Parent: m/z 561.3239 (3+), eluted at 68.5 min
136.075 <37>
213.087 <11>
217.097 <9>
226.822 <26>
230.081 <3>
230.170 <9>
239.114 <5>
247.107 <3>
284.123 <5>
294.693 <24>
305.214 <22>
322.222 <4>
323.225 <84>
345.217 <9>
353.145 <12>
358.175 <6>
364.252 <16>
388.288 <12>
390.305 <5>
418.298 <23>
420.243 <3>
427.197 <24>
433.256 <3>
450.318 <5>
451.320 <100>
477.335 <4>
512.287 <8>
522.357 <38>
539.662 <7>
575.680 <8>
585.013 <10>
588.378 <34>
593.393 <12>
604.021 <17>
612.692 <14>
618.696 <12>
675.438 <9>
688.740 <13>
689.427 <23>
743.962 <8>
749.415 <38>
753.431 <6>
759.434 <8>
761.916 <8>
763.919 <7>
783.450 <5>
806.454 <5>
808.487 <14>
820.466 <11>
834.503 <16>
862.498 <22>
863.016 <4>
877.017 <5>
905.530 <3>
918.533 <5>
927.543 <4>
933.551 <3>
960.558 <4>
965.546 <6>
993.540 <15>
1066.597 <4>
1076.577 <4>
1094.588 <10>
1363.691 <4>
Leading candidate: (tmtpro)-Q(-nh3)VFSIMTHK(tmtpro)
Estimated probability: 0.60
Alternatives: another sequence or form [0.40]
Measured neutral mass: 1680.950 Da
Fragment matches: y2^2 = 294.69; cleaved tag = 305.21; y3^2 = 345.22; y1 = 451.32; y2 = 588.38; y3 = 689.43; b4 = 749.42; y4 = 820.47; a5 = 834.50; b5 = 862.50; y5 = 933.55; a6 = 965.55; b6 = 993.54; a7 = 1066.60; b7-H2O = 1076.58; b7 = 1094.59

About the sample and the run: Protein cleavage by trypsin. Acquisition instrument: Orbitrap Fusion Lumos.